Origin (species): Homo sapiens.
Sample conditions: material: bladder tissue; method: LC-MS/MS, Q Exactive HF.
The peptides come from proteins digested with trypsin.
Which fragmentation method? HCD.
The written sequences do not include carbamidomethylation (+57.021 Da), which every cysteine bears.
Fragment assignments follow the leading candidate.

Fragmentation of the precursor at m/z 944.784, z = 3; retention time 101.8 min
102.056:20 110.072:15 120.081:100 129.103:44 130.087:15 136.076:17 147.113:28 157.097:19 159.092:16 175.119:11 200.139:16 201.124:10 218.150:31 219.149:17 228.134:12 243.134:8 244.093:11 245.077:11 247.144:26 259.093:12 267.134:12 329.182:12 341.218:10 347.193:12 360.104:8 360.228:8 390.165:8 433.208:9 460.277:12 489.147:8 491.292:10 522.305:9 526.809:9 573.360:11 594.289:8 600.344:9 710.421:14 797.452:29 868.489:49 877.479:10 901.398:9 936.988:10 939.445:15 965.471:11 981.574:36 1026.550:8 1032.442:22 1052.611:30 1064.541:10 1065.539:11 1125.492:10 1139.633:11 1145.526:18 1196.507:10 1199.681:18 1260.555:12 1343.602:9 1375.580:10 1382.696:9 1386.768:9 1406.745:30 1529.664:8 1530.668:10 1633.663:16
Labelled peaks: y1 147.113 | y2 218.150 | y3 347.193 | y4 460.277 | y5 573.360 | y6 710.421 | y7 797.452 | y8 868.489 | y9 981.574 | y9^2 491.292 | y10 1052.611 | y10^2 526.809 | y11 1199.681 | y11^2 600.344 | b1 157.097 | b8 901.398 | b9 1032.442 | b10 1145.526 | b11 1260.555 | b12 1375.580 | b14 1633.663 | y1-NH3 130.087 | y2-H2O 200.139 | y2-NH3 201.124 | y3-H2O 329.182 | a1 129.103 | int(IE) 243.134 | int(DE) 245.077 | int(EE) 259.093 | int(DDE) 360.104 | int(DDEE) 489.147 | E immonium 102.056 | H immonium 110.072 | F immonium 120.081
Top hit: [+43.0058]-LSDVDRDGMLDDEEFALASHLIEAK (prob. 0.99)
Calculated mass: 2831.3284 Da
Cleavages seen: 17 of 24
Protein's organism: Homo sapiens